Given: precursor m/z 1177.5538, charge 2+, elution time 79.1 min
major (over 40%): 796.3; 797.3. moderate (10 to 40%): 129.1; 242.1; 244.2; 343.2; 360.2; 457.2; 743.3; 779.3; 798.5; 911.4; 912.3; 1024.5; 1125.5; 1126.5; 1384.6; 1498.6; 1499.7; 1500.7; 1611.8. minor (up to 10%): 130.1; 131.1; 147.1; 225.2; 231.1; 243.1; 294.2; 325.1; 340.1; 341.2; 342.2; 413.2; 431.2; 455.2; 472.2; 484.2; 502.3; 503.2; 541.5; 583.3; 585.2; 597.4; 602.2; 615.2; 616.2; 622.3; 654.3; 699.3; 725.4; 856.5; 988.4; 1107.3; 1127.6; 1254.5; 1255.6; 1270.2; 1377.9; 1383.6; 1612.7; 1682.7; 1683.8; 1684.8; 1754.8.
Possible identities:
1. LQTEEAAIDEETLDPNQYFK [high]
Precursor mass error: -1.3 ppm | Explained intensity: 68% | Protein: Lysine--tRNA ligase (kars1.S, Q7ZWY9) | Protein's organism: Xenopus laevis | Precursor neutral mass: 2353.093 Da
Peak labels: 129.1: y1-18, 147.1: y1, 225.2: b2-17, 242.1: b2, 294.2: y2, 325.1: b3-18, 343.2: b3, 455.2: b4-17, 457.2: y3, 472.2: b4, 583.3: b5-18, 585.2: y4, 654.3: b6-18, 699.3: y5, 725.4: b7-18, 743.3: b7, 779.3: y6-17, 796.3: y6, 797.3: y6 13C, 856.5: b8, 911.4: y7, 912.3: y7 13C, 1024.5: y8, 1125.5: y9, 1126.5: y9 13C, 1254.5: y10, 1255.6: y10 13C, 1383.6: y11, 1498.6: y12, 1499.7: y12 13C, 1611.8: y13, 1612.7: y13 13C, 1682.7: y14

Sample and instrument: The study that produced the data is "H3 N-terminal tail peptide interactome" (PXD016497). Origin (species): Xenopus laevis. Sample details: material: egg extract; extract: biotinylated H3.3 N-terminal tail peptide pull-down, streptavidin beads. Proteins were proteolysed with trypsin. Run on Orbitrap Fusion, fragmented with HCD. Fragment masses are of low resolution, good to about 0.5 m/z.